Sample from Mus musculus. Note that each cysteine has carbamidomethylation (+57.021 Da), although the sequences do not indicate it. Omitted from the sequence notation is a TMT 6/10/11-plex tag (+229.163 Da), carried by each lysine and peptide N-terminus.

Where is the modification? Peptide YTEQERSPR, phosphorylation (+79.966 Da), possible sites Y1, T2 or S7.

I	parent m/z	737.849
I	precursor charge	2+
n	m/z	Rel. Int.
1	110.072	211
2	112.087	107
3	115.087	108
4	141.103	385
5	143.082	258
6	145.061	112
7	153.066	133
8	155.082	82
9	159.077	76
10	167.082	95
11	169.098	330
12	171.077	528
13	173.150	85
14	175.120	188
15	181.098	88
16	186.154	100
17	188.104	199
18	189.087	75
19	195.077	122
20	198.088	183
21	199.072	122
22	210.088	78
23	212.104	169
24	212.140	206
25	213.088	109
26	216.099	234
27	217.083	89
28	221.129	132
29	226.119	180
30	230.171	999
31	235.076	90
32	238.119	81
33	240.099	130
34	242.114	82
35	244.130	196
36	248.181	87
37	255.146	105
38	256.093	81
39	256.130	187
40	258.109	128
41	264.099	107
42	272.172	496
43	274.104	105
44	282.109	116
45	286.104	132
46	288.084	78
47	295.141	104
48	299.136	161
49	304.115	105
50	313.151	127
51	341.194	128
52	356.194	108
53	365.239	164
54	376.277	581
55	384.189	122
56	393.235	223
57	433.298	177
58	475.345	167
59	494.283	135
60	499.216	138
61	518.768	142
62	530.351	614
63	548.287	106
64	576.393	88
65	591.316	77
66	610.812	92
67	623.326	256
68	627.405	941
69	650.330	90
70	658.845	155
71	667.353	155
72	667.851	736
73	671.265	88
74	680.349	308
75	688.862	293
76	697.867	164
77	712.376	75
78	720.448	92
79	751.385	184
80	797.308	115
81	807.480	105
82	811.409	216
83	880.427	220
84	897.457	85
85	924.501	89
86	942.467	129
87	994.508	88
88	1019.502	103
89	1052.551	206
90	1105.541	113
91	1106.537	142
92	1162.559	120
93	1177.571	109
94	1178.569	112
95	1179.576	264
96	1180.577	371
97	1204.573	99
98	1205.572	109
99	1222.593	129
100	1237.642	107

YTEQERS(ph)PR, with S7 as the site. The site that agrees with b3 at 623.326, b4 at 751.385 and b5 at 880.427 is S7 and not T2. The ions b1 at 393.235, b3 at 623.326 and b5 at 880.427 fit S7 and not Y1.

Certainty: 99%
Marked peaks: 175.12 is y1 | 272.17 is y2 | 393.24 is b1 | 494.28 is b2 | 623.33 is b3 | 751.39 is b4 | 880.43 is b5 | 518.77 is b6++ | 255.15 is y2-NH3 | 341.19 is y3-H3PO4 | 1019.50 is b6-NH3 | 1105.54 is b7-H3PO4 | 365.24 is a1 | 688.86 is p-H3PO4++ | 112.09 is imm R-NH3 | 230.17 is cleaved tag | 1106.54 is b7-H3PO4 iso1